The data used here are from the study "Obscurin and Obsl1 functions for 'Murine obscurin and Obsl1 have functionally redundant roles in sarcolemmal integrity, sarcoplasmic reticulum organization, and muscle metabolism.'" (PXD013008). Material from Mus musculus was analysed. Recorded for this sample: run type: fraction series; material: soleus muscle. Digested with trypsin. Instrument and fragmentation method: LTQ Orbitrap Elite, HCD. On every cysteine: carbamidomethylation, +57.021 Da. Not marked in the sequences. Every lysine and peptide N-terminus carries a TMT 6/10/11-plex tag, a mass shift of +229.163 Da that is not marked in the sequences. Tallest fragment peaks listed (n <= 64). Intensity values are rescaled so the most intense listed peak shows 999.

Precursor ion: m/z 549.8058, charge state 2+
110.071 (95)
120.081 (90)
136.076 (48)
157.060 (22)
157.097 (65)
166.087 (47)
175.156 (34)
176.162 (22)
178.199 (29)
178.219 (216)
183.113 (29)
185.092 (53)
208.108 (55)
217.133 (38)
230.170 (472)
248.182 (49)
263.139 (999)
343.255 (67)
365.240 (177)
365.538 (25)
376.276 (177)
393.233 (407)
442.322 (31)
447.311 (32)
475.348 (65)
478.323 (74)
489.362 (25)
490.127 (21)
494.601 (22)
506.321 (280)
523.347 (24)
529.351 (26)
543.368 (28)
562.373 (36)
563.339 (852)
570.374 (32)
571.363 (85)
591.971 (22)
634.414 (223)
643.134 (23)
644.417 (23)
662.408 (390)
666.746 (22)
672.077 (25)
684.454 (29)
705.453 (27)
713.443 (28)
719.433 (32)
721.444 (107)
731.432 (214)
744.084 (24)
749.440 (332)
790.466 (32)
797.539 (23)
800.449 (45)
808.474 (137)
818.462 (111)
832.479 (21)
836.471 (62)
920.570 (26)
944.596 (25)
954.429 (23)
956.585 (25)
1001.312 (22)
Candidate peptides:
* YLGVSSPF 0.99
Elemental formula: C50[13C]4H80N9[15N]O14
Theoretical neutral mass: 1097.5960 Da
Precursor error: +1.0 ppm
Bonds covered: 7 of 7
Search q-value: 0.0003
Measured neutral mass: 1097.597 Da
Order not fixed by the main ion series: none
Labelled peaks: 120.081: imm(F); 136.076: imm(Y); 157.097: internal GV; 166.087: y1; 185.092: internal SP; 230.170: whole tag; 263.139: y2; 365.240: a1; 393.233: b1; 478.323: a2; 506.321: b2; 563.339: b3; 634.414: a4; 662.408: b4; 721.444: a5; 731.432: b5-H2O; 749.440: b5; 808.474: a6; 818.462: b6-H2O; 836.471: b6